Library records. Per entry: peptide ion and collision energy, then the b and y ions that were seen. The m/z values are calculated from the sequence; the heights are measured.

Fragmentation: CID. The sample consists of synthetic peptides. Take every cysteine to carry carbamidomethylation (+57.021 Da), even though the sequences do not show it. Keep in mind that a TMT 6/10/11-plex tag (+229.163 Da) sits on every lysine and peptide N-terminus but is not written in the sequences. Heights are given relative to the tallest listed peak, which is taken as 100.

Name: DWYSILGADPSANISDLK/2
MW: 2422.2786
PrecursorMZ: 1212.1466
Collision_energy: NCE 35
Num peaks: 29
345.197 1 b1
376.276 4 y1
489.360 14 y2
531.276 6 b2
604.387 3 y3
691.419 5 y4
694.340 8 b3
781.372 14 b4
804.503 3 y5
894.456 22 b5
918.546 4 y6
989.583 3 y7
1007.540 30 b6
1064.561 10 b7
1076.615 3 y8
1135.599 14 b8
1173.668 100 y9
1250.625 68 b9
1288.695 11 y10
1359.732 4 y11
1416.753 20 y12
1434.710 1 b11
1529.837 12 y13
1619.790 1 b13
1642.921 3 y14
1729.953 4 y15
1732.874 2 b14
1893.017 1 y16
1934.933 4 b16

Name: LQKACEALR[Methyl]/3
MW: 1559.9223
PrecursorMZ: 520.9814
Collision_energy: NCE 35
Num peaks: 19
187.132 1 y3++
189.135 24 y1
302.219 8 y2
343.254 8 b1
373.256 16 y3
414.789 15 b3++
450.308 13 b4++
471.313 11 b2
502.298 23 y4
530.323 10 b5++
545.816 8 y7++
594.844 55 b6++
609.845 24 y8++
630.363 100 b7++
662.329 5 y5
686.905 54 b8++
733.366 5 y6
828.571 3 b3
1218.683 2 y8

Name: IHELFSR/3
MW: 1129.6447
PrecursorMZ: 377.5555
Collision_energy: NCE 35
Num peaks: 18
175.119 7 y1
205.113 6 y3++
240.660 52 b2++
261.655 4 y4++
262.151 34 y2
305.182 97 b3++
326.177 2 y5++
343.254 25 b1
361.724 63 b4++
394.706 2 y6++
409.219 100 y3
435.258 5 b5++
478.774 1 b6++
480.313 75 b2
522.303 67 y4
609.356 21 b3
651.346 25 y5
722.440 2 b4

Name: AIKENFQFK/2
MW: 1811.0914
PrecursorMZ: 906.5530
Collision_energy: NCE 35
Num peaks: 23
301.207 17 b1
376.276 51 y1
414.291 20 b2
450.800 3 b4++
507.821 5 b5++
523.344 63 y2
581.355 6 b6++
645.385 44 b7++
651.403 32 y3
699.911 45 y7++
718.919 25 b8++
756.453 100 y8++
771.549 84 b3
798.471 39 y4
900.592 25 b4
912.514 48 y5
1014.635 42 b5
1041.557 69 y6
1161.703 37 b6
1289.762 78 b7
1398.815 52 y7
1436.830 51 b8
1511.899 29 y8

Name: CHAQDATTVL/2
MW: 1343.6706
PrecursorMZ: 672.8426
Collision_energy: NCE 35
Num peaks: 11
421.195 2 b5++
456.713 7 b6++
507.237 7 b7++
527.260 6 b2
557.761 12 b8++
598.297 100 b3
607.295 16 b9++
726.355 2 b4
841.382 3 b5
912.419 4 b6
1013.467 3 b7

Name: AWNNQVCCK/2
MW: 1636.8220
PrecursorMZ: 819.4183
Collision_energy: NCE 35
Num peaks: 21
301.207 40 b1
376.276 47 y1
398.206 1 y4++
462.236 1 y5++
487.287 35 b2
519.257 5 y6++
536.306 33 y2
576.279 4 y7++
601.330 32 b3
669.318 7 y8++
696.337 100 y3
715.372 30 b4
795.405 60 y4
843.431 51 b5
923.464 26 y5
942.500 55 b6
1037.507 45 y6
1102.530 24 b7
1151.550 58 y7
1262.561 23 b8
1337.629 69 y8

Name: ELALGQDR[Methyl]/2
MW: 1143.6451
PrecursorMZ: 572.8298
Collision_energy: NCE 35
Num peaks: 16
189.135 100 y1
301.666 6 y5++
304.162 6 y2
359.213 88 b1
393.727 1 y7++
432.220 2 y3
472.297 62 b2
489.242 34 y4
543.334 90 b3
602.326 24 y5
656.418 76 b4
673.363 36 y6
713.440 20 b5
786.447 34 y7
841.498 21 b6
956.525 63 b7

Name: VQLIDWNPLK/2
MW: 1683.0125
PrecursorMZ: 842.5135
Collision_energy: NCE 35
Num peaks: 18
329.239 12 b1
376.276 22 y1
457.297 20 b2
489.360 3 y2
570.381 24 b3
586.413 61 y3
683.465 28 b4
700.456 22 y4
798.492 100 b5
886.535 80 y5
984.572 16 b6
1001.562 34 y6
1098.615 39 b7
1114.646 19 y7
1195.667 2 b8
1227.730 13 y8
1308.751 10 b9
1355.788 12 y9

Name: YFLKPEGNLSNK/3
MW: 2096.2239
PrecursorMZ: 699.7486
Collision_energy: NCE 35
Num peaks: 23
376.276 6 y1
393.234 15 b1
490.319 10 y2
505.826 100 b4++
540.302 18 b2
544.301 6 y8++
554.352 2 b5++
577.351 31 y3
618.873 56 b6++
647.384 16 b7++
653.386 14 b3
704.405 21 b8++
722.930 21 y9++
760.948 23 b9++
779.472 18 y10++
804.478 18 y5
853.006 45 y11++
861.499 50 y6
990.542 1 y7
1010.644 14 b4
1087.594 64 y8
1236.739 2 b6
1520.888 1 b9

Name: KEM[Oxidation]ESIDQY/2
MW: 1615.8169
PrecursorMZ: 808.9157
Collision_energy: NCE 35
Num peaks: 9
496.778 7 b4++
540.294 11 b5++
587.428 4 b1
596.836 7 b6++
654.349 100 b7++
716.471 4 b2
718.379 54 b8++
1192.665 4 b6
1307.692 4 b7

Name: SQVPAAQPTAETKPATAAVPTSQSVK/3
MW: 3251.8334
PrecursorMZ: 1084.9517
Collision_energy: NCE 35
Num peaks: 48
317.202 3 b1
376.276 14 y1
445.261 23 b2
475.344 3 y2
488.287 1 y7++
544.329 40 b3
562.376 6 y3
641.382 3 b4
690.435 5 y4
712.419 5 b5
777.467 5 y5
783.456 10 b6
878.514 1 y6
884.504 69 b13++
911.515 33 b7
922.056 10 y14++
933.030 2 b14++
968.549 21 b15++
972.580 17 y15++
975.567 100 y7
1019.073 12 b16++
1037.101 12 y16++
1054.591 24 b17++
1072.620 3 y17++
1074.636 5 y8
1090.110 24 b18++
1109.615 4 b9
1123.144 1 y18++
1139.644 60 b19++
1145.673 15 y9
1171.670 17 y19++
1180.652 4 b10
1216.710 6 y10
1235.699 6 y20++
1271.218 11 y21++
1309.695 7 b11
1317.758 7 y11
1346.240 11 b23++
1355.263 78 y23++
1388.795 3 y12
1389.755 6 b24++
1404.797 6 y24++
1410.743 4 b12
1439.290 5 b25++
1468.827 3 y25++
1485.847 45 y13
1768.000 3 b13
1843.105 1 y14